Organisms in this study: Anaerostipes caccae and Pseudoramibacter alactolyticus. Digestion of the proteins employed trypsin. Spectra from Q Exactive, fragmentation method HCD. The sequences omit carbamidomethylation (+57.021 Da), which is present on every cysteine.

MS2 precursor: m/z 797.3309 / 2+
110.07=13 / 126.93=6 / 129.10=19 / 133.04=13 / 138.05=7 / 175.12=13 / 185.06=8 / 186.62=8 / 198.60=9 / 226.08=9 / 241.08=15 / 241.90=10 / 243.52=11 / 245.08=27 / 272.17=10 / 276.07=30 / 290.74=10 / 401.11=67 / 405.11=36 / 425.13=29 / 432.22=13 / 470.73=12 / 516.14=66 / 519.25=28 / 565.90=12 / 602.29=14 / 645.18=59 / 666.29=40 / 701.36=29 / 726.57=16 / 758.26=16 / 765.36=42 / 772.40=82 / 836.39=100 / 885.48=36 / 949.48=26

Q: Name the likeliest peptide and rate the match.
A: {"[-17.0265]-QECDEIAVM[+15.9949]SQER": "99%"}

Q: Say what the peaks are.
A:
m/z 133.04: C(cam) immonium
m/z 175.12: y1
m/z 241.08: b2
m/z 245.08: int. DE
m/z 276.07: int. CD
m/z 401.11: b3
m/z 405.11: int. ECD
m/z 432.22: y3
m/z 516.14: b4
m/z 519.25: y4
m/z 602.29: y5-CH4SO
m/z 645.18: b5
m/z 666.29: y5
m/z 701.36: y6-CH4SO
m/z 758.26: b6
m/z 765.36: y6
m/z 772.40: y7-CH4SO
m/z 836.39: y7
m/z 885.48: y8-CH4SO
m/z 949.48: y8

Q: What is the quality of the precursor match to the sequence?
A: The error is +1.6 ppm relative to the theoretical m/z of 797.3296.

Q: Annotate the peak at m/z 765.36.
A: m/z 765.36 is assigned as y6, that is, the last 6 residues (VMSQER), charge 1+.

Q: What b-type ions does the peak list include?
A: b2, b3, b4, b5 and b6.

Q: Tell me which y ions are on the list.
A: y1, y3, y4, y5, y6, y7 and y8.